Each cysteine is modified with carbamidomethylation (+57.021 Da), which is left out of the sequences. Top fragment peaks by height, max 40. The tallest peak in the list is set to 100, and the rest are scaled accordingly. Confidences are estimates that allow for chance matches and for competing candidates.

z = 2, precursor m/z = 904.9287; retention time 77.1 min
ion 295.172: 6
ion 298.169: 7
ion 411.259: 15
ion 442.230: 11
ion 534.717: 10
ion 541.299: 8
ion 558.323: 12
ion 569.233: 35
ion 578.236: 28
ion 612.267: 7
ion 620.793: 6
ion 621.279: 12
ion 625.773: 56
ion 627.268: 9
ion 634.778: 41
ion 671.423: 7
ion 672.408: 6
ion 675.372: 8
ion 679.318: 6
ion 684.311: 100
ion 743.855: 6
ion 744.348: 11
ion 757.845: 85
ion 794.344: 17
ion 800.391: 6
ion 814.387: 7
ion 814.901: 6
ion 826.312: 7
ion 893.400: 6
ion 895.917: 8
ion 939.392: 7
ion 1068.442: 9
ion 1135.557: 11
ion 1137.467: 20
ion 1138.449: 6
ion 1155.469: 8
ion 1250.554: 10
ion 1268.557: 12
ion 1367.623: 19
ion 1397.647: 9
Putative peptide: HSHEGDYLESIVFIY
Conf.: 99%
Explained intensity: 73%
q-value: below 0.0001
Taxon: Homo sapiens
Termini: one end was not made by the enzyme
Order not fixed by the main ion series: H1-Y7
Peak assignments: {"442.230": "y3", "534.717": "b9^2", "541.299": "y4", "569.233": "b10-H2O^2", "578.236": "b10^2", "625.773": "b11-H2O^2", "634.778": "b11^2", "684.311": "b12^2", "757.845": "b13^2", "814.387": "b14^2", "826.312": "b7", "895.917": "p-H2O^2", "939.392": "b8", "1068.442": "b9", "1137.467": "b10-H2O", "1155.469": "b10", "1250.554": "b11-H2O", "1268.557": "b11", "1367.623": "b12"}

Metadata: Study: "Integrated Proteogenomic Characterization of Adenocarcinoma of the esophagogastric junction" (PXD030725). Source species: Homo sapiens. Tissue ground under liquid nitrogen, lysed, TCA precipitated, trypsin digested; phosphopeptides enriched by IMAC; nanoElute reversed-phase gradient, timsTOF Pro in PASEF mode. The proteins underwent trypsin digestion.